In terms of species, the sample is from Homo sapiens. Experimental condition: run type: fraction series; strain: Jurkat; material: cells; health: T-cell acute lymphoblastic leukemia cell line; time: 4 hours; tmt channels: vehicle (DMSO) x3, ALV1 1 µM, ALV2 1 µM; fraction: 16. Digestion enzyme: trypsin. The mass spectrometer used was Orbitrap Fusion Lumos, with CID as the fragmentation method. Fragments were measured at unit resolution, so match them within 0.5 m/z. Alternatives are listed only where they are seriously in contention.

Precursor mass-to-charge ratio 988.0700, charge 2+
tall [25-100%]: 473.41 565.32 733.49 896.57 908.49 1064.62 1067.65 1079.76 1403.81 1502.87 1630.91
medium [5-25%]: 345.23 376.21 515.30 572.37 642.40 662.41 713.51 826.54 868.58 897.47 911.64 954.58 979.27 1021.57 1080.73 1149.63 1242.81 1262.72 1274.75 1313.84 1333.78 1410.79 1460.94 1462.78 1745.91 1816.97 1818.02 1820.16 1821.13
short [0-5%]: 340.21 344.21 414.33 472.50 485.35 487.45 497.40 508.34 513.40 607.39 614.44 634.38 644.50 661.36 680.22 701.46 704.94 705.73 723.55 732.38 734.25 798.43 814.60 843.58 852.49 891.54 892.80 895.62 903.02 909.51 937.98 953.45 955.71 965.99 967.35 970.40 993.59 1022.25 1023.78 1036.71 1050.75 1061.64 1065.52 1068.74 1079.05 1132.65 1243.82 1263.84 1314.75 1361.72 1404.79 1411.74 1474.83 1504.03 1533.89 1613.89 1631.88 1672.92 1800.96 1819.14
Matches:
1. [TMT6plex]-PSTFAYPAPLEVPK[TMT6plex]	99%
Modifications: a TMT 6/10/11-plex tag on the N-terminus and a TMT 6/10/11-plex tag on K14
Molecular formula: C89[13C]8H149N17[15N]2O24
Share of listed intensity explained: 59%
Bonds covered: 12 of 13
Protein match: 26S proteasome non-ATPase regulatory subunit 1 (PSMD1, Q99460)
Residues: 808-821
Organism: Homo sapiens
Observed mass: 1974.125 Da
Order taken from the database: P1-S2
Peak assignments: [(376.21, "y1"), (414.33, "b2"), (473.41, "y2"), (497.40, "b3-H2O"), (515.30, "b3"), (572.37, "y3"), (634.38, "a4"), (644.50, "b4-H2O"), (662.41, "b4"), (701.46, "y4"), (733.49, "b5"), (814.60, "y5"), (868.58, "a6"), (896.57, "b6"), (897.47, "b6 isotope"), (911.64, "y6"), (979.27, "p-H2O²⁺"), (993.59, "b7"), (1036.71, "a8"), (1064.62, "b8"), (1065.52, "b8 isotope"), (1079.76, "y8"), (1080.73, "y8 isotope"), (1242.81, "y9"), (1243.82, "y9 isotope"), (1274.75, "b10"), (1313.84, "y10"), (1314.75, "y10 isotope"), (1403.81, "b11"), (1404.79, "b11 isotope"), (1460.94, "y11"), (1474.83, "a12"), (1502.87, "b12"), (1504.03, "b12 isotope")]